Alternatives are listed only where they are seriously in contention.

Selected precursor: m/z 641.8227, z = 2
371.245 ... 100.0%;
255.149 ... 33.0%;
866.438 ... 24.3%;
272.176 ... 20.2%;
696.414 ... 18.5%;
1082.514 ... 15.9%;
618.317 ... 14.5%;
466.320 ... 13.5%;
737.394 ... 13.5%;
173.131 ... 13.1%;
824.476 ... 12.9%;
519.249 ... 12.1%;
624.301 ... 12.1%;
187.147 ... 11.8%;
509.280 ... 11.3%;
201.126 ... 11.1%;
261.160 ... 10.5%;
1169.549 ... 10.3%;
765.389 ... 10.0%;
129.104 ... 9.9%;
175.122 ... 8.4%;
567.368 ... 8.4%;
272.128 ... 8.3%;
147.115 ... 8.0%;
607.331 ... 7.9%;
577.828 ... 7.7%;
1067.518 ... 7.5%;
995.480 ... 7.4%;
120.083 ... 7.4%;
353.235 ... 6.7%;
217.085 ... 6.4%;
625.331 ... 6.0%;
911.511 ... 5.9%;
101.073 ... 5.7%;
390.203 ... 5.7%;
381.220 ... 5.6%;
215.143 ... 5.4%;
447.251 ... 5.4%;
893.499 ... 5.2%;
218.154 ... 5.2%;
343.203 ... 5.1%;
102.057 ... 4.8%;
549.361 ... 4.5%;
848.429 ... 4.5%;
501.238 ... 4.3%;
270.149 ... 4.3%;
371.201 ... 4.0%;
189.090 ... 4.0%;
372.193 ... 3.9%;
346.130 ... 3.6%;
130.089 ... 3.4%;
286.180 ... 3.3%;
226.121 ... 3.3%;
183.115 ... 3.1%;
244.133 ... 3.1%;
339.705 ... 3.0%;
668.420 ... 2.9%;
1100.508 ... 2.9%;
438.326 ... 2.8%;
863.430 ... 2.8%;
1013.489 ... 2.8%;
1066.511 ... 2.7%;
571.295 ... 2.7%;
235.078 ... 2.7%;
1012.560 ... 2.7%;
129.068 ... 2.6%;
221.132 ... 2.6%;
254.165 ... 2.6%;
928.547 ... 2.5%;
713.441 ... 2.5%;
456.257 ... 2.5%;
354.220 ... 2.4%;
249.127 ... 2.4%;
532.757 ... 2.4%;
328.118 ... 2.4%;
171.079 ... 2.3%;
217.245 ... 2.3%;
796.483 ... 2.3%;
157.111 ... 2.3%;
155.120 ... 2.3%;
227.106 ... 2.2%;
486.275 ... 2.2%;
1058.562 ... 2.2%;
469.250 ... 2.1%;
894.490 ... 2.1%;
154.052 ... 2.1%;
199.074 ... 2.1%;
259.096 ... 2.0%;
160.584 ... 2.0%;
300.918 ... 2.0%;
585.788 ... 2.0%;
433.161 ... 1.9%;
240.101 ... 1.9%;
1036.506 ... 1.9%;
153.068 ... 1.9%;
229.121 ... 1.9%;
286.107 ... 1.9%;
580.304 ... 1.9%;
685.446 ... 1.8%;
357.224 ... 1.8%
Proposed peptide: LSSEELDGAYAK [confident]
Monoisotopic mass: 1281.6089 Da
Explained intensity: 25%
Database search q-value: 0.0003
Source protein: Deoxyribose-phosphate aldolase (deoC, A0A1D2K9D2)
Organism: Brochothrix thermosphacta
Precursor neutral mass: 1281.631 Da
Fragment assignments: 147.115 [y1], 218.154 [y2], 381.220 [y3], 509.280 [y5], 737.394 [y7], 866.438 [y8], 995.480 [y9], 1082.514 [y10], 1169.549 [y11], 201.126 [b2], 129.104 [y1-H2O], 130.089 [y1-NH3], 848.429 [y8-H2O], 532.757 [y10-H2O 2+], 183.115 [b2-H2O], 270.149 [b3-H2O], 173.131 [a2], 328.118 [int(SEE-H2O)], 346.130 [int(SEE)], 433.161 [int(SSEE)], 102.057 [E immonium]

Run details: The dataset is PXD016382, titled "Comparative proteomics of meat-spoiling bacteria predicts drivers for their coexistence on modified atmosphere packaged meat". Conditions of this sample: material: bacterial cells; medium: meat simulation medium; time: exponential growth phase. Protease: trypsin. The spectra come from Q Exactive HF-X, and fragmentation was by HCD.